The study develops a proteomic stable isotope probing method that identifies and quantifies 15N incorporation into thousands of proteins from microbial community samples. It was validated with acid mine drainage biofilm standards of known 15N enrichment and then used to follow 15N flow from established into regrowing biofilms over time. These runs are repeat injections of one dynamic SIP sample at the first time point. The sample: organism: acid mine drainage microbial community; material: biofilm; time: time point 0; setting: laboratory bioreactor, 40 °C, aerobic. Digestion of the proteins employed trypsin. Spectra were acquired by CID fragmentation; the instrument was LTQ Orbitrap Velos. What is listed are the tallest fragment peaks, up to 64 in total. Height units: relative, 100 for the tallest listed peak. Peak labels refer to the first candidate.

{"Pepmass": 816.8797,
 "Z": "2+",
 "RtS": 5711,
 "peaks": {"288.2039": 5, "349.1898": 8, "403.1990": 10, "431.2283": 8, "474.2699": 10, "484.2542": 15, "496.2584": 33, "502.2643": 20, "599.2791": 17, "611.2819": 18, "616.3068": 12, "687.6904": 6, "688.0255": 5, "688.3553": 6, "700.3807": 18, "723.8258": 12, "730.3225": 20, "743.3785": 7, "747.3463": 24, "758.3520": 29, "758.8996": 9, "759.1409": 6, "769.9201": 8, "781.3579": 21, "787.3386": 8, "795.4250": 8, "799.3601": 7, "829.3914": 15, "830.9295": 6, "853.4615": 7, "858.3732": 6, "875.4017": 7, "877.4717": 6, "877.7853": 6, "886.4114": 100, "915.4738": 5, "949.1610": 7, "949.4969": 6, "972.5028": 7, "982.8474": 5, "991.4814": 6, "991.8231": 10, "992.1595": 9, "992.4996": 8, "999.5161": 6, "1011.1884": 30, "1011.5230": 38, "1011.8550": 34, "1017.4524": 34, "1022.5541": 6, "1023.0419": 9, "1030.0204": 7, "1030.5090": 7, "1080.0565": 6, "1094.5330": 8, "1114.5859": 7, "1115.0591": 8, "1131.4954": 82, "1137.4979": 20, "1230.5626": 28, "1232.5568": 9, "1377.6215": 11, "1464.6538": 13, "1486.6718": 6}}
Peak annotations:
349.1898: y3
496.2584: y4
611.2819: y5
758.3520: y6
829.3914: y7
886.4114: y8
1017.4524: y9
1131.4954: y10
1230.5626: y11
1377.6215: y12
1464.6538: y13
781.3579: y14^2
403.1990: b4
502.2643: b5
616.3068: b6
747.3463: b7
875.4017: b9
1137.4979: b11
723.8258: y13-H2O^2
484.2542: b5-H2O
599.2791: b6-NH3
730.3225: b7-NH3
787.3386: b8-NH3
858.3732: b9-NH3
474.2699: a5
431.2283: internal-PSFV
Candidate: APSFVNMGAFDFMAK [0.99]
Mods: none; Elemental formula: C75H109N17O20S2; Theoretical neutral mass: 1631.7476 Da; Precursor mass error: -1.7 ppm; Share of listed intensity explained: 62%; Bonds covered: 12 of 14; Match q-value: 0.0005; Precursor neutral mass: 1631.745 Da